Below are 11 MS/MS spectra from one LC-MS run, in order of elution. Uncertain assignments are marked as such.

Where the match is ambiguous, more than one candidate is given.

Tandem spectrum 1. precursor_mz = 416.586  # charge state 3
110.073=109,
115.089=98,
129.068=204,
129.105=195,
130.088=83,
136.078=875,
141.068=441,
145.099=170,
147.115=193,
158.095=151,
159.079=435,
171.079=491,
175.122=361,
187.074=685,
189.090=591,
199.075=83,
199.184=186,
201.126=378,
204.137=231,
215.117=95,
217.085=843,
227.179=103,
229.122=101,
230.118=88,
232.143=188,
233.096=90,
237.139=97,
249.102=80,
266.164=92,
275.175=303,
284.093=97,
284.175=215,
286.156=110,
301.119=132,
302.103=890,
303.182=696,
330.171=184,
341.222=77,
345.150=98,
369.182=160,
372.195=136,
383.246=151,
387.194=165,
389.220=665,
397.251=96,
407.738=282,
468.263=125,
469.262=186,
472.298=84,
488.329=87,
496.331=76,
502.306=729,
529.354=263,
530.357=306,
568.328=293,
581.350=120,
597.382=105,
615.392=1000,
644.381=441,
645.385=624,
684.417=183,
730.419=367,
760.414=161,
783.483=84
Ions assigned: 175.122 is y1+, 232.143 is y2+, 469.262 is y5+, 568.328 is y6+, 468.263 is b4+, 581.350 is b5+, 158.095 is y1-NH3+, 215.117 is y2-NH3+
Candidate peptides: {"KNPQIVVGT(-18.01)PGR": "40%"}

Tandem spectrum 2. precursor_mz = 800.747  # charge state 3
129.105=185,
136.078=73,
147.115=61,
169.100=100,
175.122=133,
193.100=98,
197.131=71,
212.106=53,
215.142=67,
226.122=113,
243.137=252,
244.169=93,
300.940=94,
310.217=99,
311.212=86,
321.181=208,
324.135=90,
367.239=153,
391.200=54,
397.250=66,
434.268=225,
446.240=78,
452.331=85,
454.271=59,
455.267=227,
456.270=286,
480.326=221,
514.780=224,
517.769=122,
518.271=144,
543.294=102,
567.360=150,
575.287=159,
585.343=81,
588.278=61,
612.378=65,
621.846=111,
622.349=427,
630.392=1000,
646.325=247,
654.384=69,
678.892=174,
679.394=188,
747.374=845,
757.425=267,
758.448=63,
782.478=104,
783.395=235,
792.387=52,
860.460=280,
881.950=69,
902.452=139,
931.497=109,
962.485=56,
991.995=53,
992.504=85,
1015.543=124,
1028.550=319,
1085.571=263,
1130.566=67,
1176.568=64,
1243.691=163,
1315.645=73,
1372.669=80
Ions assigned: 175.122 is y1+, 446.240 is y4+, 575.287 is y5+, 646.325 is y6+, 747.374 is y7+, 860.460 is y8+, 931.497 is y9+, 1028.550 is y10+, 514.780 is y10++, 1085.571 is y11+, 543.294 is y11++, 902.452 is b8+, 1015.543 is b9+, 1130.566 is b10+, 1315.645 is b12+, 1372.669 is b13+, 397.250 is b4-NH3+, 226.122 is internal GPA, 454.271 is internal PAITA
Candidate peptides: {"LKATEETEIN(+0.98)GQGPAITAEEAAR": "98%"}

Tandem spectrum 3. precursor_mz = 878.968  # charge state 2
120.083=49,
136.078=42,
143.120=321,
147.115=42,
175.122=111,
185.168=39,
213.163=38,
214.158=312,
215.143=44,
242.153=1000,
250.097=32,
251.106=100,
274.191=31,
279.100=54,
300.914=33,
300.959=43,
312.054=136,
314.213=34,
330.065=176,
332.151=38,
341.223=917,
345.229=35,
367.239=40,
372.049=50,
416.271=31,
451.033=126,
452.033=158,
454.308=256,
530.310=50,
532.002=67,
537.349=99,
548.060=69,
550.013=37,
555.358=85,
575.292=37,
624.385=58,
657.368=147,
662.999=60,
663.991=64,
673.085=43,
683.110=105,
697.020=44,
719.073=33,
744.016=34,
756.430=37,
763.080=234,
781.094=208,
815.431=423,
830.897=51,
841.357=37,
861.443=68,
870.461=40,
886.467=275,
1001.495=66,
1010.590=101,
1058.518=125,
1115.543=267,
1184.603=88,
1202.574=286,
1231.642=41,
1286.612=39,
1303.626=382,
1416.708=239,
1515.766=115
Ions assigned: 175.122 is y1+, 274.191 is y2+, 345.229 is y3+, 416.271 is y4+, 530.310 is y5+, 815.431 is y8+, 886.467 is y9+, 1001.495 is y10+, 1058.518 is y11+, 1115.543 is y12+, 1202.574 is y13+, 1303.626 is y14+, 1416.708 is y15+, 1515.766 is y16+, 242.153 is b2+, 341.223 is b3+, 454.308 is b4+, 555.358 is b5+, 756.430 is b8+, 537.349 is b5-H2O+, 624.385 is b6-H2O+, 143.120 is a1+, 214.158 is a2+, 870.461 is precursor-NH3++, 185.168 is internal VL-CO, 213.163 is internal VL, 215.143 is internal LT, 314.213 is internal VLT
Candidate peptides: {"(+57.02)-IAVLTSGGDAPGMNAAVR": "75%"}

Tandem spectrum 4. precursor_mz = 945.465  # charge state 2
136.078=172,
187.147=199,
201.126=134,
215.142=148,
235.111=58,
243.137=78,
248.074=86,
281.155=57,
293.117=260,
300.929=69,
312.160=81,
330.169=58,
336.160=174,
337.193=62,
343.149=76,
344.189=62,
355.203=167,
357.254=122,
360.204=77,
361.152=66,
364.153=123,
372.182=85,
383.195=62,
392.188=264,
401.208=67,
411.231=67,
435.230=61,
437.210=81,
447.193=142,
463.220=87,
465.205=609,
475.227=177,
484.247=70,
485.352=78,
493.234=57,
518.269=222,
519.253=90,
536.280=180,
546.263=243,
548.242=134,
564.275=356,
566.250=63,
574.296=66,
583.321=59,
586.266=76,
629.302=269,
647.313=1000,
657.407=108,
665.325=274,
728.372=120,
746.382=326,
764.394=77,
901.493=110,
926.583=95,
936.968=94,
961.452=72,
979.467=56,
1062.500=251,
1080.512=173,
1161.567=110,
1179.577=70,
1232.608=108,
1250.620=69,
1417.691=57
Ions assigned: -
Candidate peptides: none found

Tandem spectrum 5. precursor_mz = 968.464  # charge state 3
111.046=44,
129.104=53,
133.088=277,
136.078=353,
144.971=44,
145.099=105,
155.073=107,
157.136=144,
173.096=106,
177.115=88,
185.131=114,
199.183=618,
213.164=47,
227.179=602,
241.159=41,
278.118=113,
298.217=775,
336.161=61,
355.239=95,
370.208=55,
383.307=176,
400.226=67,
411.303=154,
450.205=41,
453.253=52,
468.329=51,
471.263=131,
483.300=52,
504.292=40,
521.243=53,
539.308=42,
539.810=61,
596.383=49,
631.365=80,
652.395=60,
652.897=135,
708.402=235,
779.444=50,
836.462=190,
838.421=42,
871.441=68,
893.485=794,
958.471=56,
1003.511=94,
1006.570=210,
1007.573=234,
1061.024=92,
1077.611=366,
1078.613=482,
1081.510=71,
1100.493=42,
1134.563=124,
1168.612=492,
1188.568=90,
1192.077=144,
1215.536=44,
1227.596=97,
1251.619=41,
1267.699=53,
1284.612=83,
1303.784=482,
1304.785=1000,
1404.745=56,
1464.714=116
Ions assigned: 871.441 is y8+, 958.471 is y9+, 1168.612 is y11+, 1404.745 is y13+, 1003.511 is y19++, 1061.024 is y20++, 1134.563 is y21++, 1192.077 is y22++, 1227.596 is y23++, 1284.612 is y24++, 173.096 is b2+, 336.161 is b3+, 450.205 is b4+, 521.243 is b5+, 145.099 is a2+, 136.078 is Imm-Y
Candidate peptides: {"TAYNADFDGDQMAVHVPLSPEAQAEAR": "90%"}

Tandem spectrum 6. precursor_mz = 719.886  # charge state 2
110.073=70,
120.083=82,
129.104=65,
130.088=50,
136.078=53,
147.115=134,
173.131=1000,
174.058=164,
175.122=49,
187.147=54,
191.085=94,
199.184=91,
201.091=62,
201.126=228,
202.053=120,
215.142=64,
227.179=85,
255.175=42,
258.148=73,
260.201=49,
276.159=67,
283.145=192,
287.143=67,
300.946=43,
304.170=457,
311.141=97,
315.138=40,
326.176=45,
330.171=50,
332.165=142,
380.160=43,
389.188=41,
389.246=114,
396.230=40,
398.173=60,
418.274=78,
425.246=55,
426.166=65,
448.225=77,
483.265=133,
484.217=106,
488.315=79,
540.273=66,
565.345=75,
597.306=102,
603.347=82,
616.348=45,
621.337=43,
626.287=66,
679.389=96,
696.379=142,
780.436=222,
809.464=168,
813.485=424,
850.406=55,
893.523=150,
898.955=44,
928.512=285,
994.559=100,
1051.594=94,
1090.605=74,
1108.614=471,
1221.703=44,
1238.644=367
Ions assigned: 147.115 is y1+, 276.159 is y2+, 389.246 is y3+, 488.315 is y4+, 603.347 is y5+, 813.485 is y7+, 928.512 is y8+, 1238.644 is y12+, 201.126 is b2+, 258.148 is b3+, 626.287 is b7+, 129.104 is y1-H2O+, 130.088 is y1-NH3+, 173.131 is a2+, 311.141 is internal GN(-17.03)GV, 326.176 is internal DPI, 425.246 is internal VDPI
Candidate peptides: {"SLGN(-17.03)GVDPIDVIEK": "70%"}

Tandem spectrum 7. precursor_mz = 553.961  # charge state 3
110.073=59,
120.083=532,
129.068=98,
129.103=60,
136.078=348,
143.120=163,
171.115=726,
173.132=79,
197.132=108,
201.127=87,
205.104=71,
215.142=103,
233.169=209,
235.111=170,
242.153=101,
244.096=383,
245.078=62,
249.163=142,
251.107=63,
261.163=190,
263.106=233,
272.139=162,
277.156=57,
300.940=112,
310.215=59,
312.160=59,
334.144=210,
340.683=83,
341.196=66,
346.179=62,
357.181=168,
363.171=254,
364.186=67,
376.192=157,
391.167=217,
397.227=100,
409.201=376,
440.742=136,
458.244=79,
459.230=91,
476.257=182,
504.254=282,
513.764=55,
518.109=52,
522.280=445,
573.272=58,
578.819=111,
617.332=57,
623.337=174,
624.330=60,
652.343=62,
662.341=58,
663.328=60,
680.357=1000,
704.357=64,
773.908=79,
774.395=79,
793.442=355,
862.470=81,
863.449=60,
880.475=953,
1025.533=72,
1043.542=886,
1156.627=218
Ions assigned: 272.139 is y2+, 409.201 is y3+, 205.104 is y3++, 522.280 is y4+, 623.337 is y5+, 680.357 is y6+, 340.683 is y6++, 793.442 is y7+, 397.227 is y7++, 880.475 is y8+, 440.742 is y8++, 1043.542 is y9+, 1156.627 is y10+, 578.819 is y10++, 171.115 is b2+, 242.153 is b3+, 357.181 is b4+, 504.254 is b5+, 617.332 is b6+, 662.341 is y6-H2O+, 663.328 is y6-NH3+, 862.470 is y8-H2O+, 863.449 is y8-NH3+, 1025.533 is y9-H2O+, 513.764 is y9-NH3++, 143.120 is a2+, 476.257 is a5+, 129.068 is internal GA, 173.132 is internal SL-CO, 197.132 is internal TL-H2O, 201.127 is internal SL, 215.142 is internal TL, 233.169 is internal FL-CO, 235.111 is internal DF-CO, 244.096 is internal GAD, 251.107 is internal YS, 261.163 is internal FL, 263.106 is internal DF, 334.144 is internal ADF, 376.192 is internal DFL, 391.167 is internal GADF, 110.073 is Imm-H, 120.083 is Imm-F, 136.078 is Imm-Y
Candidate peptides: {"IGADFLYSLGTLHD(-18.01)R": "90%"}

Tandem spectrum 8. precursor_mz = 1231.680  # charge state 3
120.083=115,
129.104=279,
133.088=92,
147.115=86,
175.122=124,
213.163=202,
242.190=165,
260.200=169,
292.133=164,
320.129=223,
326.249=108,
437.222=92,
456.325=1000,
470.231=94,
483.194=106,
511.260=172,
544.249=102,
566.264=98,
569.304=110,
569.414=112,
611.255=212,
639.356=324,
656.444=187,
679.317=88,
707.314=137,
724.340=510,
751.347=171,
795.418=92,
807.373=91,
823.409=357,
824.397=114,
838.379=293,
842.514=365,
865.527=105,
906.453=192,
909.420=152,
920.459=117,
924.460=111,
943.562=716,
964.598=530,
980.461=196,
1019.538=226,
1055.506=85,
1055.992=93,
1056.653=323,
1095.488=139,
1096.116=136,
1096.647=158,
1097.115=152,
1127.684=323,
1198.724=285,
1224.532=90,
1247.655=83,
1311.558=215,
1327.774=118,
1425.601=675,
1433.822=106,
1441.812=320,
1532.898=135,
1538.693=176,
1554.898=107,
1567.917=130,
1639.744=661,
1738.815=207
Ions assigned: 147.115 is y1+, 260.200 is y2+, 456.325 is y4+, 569.414 is y5+, 656.444 is y6+, 842.514 is y8+, 943.562 is y9+, 1056.653 is y10+, 1127.684 is y11+, 1198.724 is y12+, 1327.774 is y13+, 1441.812 is y14+, 1554.898 is y15+, 213.163 is b2+, 326.249 is b3+, 865.527 is b8+, 964.598 is b9+, 1433.822 is b14+, 1532.898 is b15+, 129.104 is y1-H2O+, 242.190 is y2-H2O+, 470.231 is internal PTDGV, 511.260 is internal PGEQV, 569.304 is internal PTDGVV
Candidate peptides: {"VLIKPGEQVPTDGVVSEGETTINEAAITGESLPVLK selected as M+2": "90%"}

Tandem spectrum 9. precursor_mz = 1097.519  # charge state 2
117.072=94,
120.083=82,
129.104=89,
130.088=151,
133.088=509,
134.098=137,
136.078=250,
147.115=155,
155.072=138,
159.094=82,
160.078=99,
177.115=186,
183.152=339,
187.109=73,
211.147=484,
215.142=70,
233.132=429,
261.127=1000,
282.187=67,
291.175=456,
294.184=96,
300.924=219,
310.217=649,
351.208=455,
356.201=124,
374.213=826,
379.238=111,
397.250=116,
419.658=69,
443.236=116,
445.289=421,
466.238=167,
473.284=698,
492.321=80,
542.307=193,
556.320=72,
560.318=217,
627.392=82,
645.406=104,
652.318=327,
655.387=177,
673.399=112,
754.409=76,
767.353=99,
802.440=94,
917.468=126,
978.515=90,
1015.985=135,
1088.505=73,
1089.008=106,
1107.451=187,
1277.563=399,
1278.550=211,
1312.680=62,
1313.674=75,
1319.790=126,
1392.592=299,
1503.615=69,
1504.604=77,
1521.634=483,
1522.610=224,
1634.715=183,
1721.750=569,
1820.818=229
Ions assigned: 147.115 is y1+, 294.184 is y2+, 351.208 is y3+, 466.238 is y4+, 652.318 is y5+, 767.353 is y6+, 1107.451 is y9+, 1277.563 is y11+, 1392.592 is y12+, 1521.634 is y13+, 1634.715 is y14+, 1721.750 is y15+, 1820.818 is y16+, 1015.985 is y18++, 261.127 is b2+, 374.213 is b3+, 473.284 is b4+, 560.318 is b5+, 673.399 is b6+, 802.440 is b7+, 917.468 is b8+, 129.104 is y1-H2O+, 130.088 is y1-NH3+, 1503.615 is y13-H2O+, 1504.604 is y13-NH3+, 356.201 is b3-H2O+, 542.307 is b5-H2O+, 655.387 is b6-H2O+, 233.132 is a2+, 445.289 is a4+, 645.406 is a6+, 1088.505 is precursor-H2O++, 1089.008 is precursor-NH3++, 183.152 is internal PI-CO, 187.109 is internal VS, 211.147 is internal PI, 310.217 is internal PIV, 397.250 is internal PIVS, 120.083 is Imm-F, 136.078 is Imm-Y, 159.094 is Imm-W
Candidate peptides: {"YPIVSIEDGLD(-18.01)ENDWDGFK": "55%", "YPIVSIEDGLDE(-18.01)NDWDGFK": "25%", "YPIVSIEDGLDEND(-18.01)WDGFK": "10%"}

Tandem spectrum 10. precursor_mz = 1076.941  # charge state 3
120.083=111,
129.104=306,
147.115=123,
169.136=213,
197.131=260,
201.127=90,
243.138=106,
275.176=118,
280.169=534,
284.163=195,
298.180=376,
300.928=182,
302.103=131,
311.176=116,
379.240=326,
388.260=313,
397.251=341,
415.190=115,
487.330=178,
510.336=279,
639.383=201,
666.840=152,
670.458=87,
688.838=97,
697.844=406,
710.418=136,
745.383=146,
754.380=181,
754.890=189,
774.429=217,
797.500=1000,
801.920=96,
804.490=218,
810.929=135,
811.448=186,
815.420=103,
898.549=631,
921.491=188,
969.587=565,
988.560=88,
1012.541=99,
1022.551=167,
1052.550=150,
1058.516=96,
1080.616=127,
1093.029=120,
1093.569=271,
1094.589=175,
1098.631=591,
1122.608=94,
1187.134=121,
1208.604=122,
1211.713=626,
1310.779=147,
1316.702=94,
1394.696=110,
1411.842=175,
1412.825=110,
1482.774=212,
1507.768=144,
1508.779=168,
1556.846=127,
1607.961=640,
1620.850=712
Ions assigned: 147.115 is y1+, 275.176 is y2+, 388.260 is y3+, 487.330 is y4+, 797.500 is y7+, 898.549 is y8+, 969.587 is y9+, 1098.631 is y10+, 1211.713 is y11+, 1310.779 is y12+, 1411.842 is y13+, 1607.961 is y15+, 804.490 is y15++, 774.429 is b7+, 921.491 is b8+, 1022.551 is b9+, 1208.604 is b11+, 697.844 is b13++, 1507.768 is b14+, 754.380 is b14++, 1620.850 is b15+, 810.929 is b15++, 129.104 is y1-H2O+, 1080.616 is y10-H2O+, 688.838 is b13-H2O++, 745.383 is b14-H2O++, 1556.846 is b15-CH4SO+, 801.920 is b15-H2O++, 169.136 is internal PV-CO, 197.131 is internal PV, 201.127 is internal VT, 243.138 is internal EL, 280.169 is internal PVT-H2O, 298.180 is internal PVT, 302.103 is internal N(+0.98)GE, 311.176 is internal PNV, 397.251 is internal PVTV, 415.190 is internal N(+0.98)GEL, 510.336 is internal PVTVI, 639.383 is internal PVTVIE, 120.083 is Imm-F, 1508.779 is b14+ isotope
Candidate peptides: {"KVGM(+15.99)TQIFTAN(+0.98)GELIPVTVIEATPNVVLQK selected as M+1": "90%"}

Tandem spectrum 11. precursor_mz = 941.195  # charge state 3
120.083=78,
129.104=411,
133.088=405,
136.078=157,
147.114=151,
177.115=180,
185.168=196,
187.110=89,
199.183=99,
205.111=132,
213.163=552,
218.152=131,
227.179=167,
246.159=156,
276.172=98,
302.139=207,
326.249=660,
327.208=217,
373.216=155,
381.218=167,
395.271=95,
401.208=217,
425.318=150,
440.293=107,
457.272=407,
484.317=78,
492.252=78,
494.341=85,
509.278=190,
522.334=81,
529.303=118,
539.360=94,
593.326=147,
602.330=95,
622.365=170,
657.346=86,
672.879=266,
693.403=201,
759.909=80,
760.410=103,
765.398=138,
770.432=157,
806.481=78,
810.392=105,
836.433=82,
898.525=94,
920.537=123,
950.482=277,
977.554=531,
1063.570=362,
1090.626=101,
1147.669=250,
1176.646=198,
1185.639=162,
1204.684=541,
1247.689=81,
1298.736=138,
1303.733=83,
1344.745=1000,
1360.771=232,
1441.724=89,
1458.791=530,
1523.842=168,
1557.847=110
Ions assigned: 147.114 is y1+, 218.152 is y2+, 381.218 is y3+, 509.278 is y4+, 622.365 is y5+, 693.403 is y6+, 806.481 is y7+, 920.537 is y8+, 977.554 is y9+, 1090.626 is y10+, 1147.669 is y11+, 1204.684 is y12+, 1360.771 is y14+, 1523.842 is y15+, 187.110 is b2+, 302.139 is b3+, 401.208 is b4+, 529.303 is b5+, 1185.639 is b11+, 593.326 is b11++, 1298.736 is b12+, 759.909 is b14++, 129.104 is y1-H2O+, 492.252 is y4-NH3+, 373.216 is a4+, 327.208 is internal VGGL, 657.346 is internal PGQW(+3.99)LA, 136.078 is Imm-Y, 760.410 is b14++ isotope
Candidate peptides: {"VSDVKPGQW(+3.99)LAIYGVGGLGNLALQYAK": "80%"}

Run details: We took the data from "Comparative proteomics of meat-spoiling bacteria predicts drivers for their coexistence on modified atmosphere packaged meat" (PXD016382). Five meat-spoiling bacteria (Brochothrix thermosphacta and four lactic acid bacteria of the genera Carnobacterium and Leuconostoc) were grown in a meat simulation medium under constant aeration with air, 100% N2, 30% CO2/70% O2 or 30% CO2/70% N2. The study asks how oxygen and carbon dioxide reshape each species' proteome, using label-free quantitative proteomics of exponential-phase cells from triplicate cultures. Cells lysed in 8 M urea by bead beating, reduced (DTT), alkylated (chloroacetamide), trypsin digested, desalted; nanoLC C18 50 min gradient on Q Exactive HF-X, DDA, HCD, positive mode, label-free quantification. Conditions of this sample: material: bacterial cells; medium: meat simulation medium; time: exponential growth phase. Peptides were generated by digestion with trypsin. Spectra were recorded on Q Exactive HF-X using HCD fragmentation.